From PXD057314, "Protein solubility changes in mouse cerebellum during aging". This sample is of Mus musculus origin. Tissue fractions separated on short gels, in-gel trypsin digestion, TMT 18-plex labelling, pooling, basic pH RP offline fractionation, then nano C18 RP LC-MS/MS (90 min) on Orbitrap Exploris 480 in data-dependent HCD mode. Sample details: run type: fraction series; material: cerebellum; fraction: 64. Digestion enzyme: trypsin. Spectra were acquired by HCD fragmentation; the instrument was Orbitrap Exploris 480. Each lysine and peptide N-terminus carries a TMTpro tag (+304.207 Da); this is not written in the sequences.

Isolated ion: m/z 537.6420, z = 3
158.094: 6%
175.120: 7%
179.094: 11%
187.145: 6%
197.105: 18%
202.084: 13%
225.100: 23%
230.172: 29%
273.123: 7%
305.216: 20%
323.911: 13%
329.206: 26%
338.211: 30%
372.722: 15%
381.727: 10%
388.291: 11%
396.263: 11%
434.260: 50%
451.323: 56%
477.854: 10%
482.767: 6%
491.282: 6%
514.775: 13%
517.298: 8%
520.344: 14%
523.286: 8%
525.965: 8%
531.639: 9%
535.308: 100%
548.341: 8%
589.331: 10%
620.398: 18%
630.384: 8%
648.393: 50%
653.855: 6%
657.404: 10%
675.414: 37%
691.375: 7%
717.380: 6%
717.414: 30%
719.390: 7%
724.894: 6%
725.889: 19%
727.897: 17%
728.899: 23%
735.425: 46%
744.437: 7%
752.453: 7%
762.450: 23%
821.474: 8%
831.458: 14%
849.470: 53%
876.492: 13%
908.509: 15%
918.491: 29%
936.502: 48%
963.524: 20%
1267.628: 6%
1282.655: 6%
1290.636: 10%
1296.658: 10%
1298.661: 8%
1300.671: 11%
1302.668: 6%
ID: ETISNSHSK
Confidence: 0.99
Other possibilities: none close
Modified residues: only the fixed ones
Elemental formula: C56[13C]14H117N15[15N]4O23
Monoisotopic mass: 1609.8921 Da
Precursor mass error: +7.5 ppm
Intensity explained: 72%
Backbone bonds with an ion: 7 of 8
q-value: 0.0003
Protein's organism: Mus musculus
Measured neutral mass: 1609.904 Da
Labelled peaks:
158.094: 6% ?
175.120: 7% ?
179.094: 11% ?
187.145: 6% ?
197.105: 18% internal SH-CO
202.084: 13% internal SN
225.100: 23% internal SH
230.172: 29% ?
273.123: 7% ?
305.216: 20% cleaved tag
323.911: 13% ?
329.206: 26% y3-H2O^2
338.211: 30% y3^2
372.722: 15% y4-H2O^2
381.727: 10% y4^2
388.291: 11% ?
396.263: 11% ?
434.260: 50% b1
451.323: 56% y1
477.854: 10% ?
482.767: 6% ?
491.282: 6% ?
514.775: 13% ?
517.298: 8% b2-H2O
520.344: 14% y2-H2O
523.286: 8% ?
525.965: 8% ?
531.639: 9% p-H2O^3
535.308: 100% b2
548.341: 8% ?
589.331: 10% y8^2
620.398: 18% a3
630.384: 8% b3-H2O
648.393: 50% b3
653.855: 6% ?
657.404: 10% y3-H2O
675.414: 37% y3
691.375: 7% ?
717.380: 6% ?
717.414: 30% b4-H2O
719.390: 7% ?
724.894: 6% ?
725.889: 19% ?
727.897: 17% ?
728.899: 23% ?
735.425: 46% b4
744.437: 7% y4-H2O
752.453: 7% ?
762.450: 23% y4
821.474: 8% a5
831.458: 14% b5-H2O
849.470: 53% b5
876.492: 13% y5
908.509: 15% a6
918.491: 29% b6-H2O
936.502: 48% b6
963.524: 20% y6
1267.628: 6% ?
1282.655: 6% ?
1290.636: 10% ?
1296.658: 10% ?
1298.661: 8% ?
1300.671: 11% ?
1302.668: 6% ?